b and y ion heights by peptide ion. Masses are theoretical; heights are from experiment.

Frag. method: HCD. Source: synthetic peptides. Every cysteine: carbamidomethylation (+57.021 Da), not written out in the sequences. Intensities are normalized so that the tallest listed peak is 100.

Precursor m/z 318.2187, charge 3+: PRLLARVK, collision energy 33
mz[254.161] = 100 <b2>
mz[473.319] = 45 <y4>
mz[354.237] = 28 <b6(2+)>
mz[367.245] = 25 <b3>
mz[586.404] = 12 <y5>
mz[551.366] = 10 <b5>
mz[147.113] = 9 <y1>
mz[402.282] = 8 <y3>
mz[428.298] = 8 <y7(2+)>
mz[480.329] = 7 <b4>
mz[246.181] = 5 <y2>
mz[127.584] = 3 <b2(2+)>
mz[184.126] = 3 <b3(2+)>
mz[699.488] = 3 <y6>
mz[403.772] = 2 <b7(2+)>
mz[240.668] = 1 <b4(2+)>

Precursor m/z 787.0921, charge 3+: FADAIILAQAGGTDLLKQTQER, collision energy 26
mz[921.508] = 100 <y17(2+)>
mz[864.966] = 72 <y16(2+)>
mz[808.424] = 61 <y15(2+)>
mz[405.177] = 24 <b4>
mz[978.050] = 24 <y18(2+)>
mz[518.261] = 22 <b5>
mz[1071.583] = 21 <b11>
mz[772.905] = 19 <y14(2+)>
mz[1071.082] = 19 <y20(2+)>
mz[708.876] = 17 <y13(2+)>
mz[334.140] = 16 <b3>
mz[631.345] = 14 <b6>
mz[673.357] = 12 <y12(2+)>
mz[219.113] = 7 <b2>
mz[1013.568] = 7 <y19(2+)>
mz[744.429] = 4 <b7>
mz[789.421] = 4 <y6>
mz[1014.562] = 4 <b10>
mz[644.846] = 3 <y11(2+)>
mz[661.326] = 3 <y5>
mz[815.466] = 3 <b8>
mz[1015.589] = 3 <y8>
mz[1106.600] = 3 <y21(2+)>
mz[1345.707] = 3 <y12>
mz[175.119] = 2 <y1>
mz[533.268] = 2 <y4>
mz[902.505] = 2 <y7>
mz[1416.744] = 2 <y13>
mz[1130.616] = 1 <y9>
mz[1288.686] = 1 <y11>

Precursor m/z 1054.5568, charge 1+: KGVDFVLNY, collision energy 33
mz[646.356] = 100 <b6>
mz[547.287] = 78 <b5>
mz[400.219] = 77 <b4>
mz[759.440] = 62 <b7>
mz[285.192] = 44 <b3>
mz[873.483] = 18 <b8>
mz[296.124] = 8 <y2>
mz[409.208] = 6 <y3>
mz[186.124] = 4 <b2>
mz[182.081] = 3 <y1>
mz[655.345] = 3 <y5>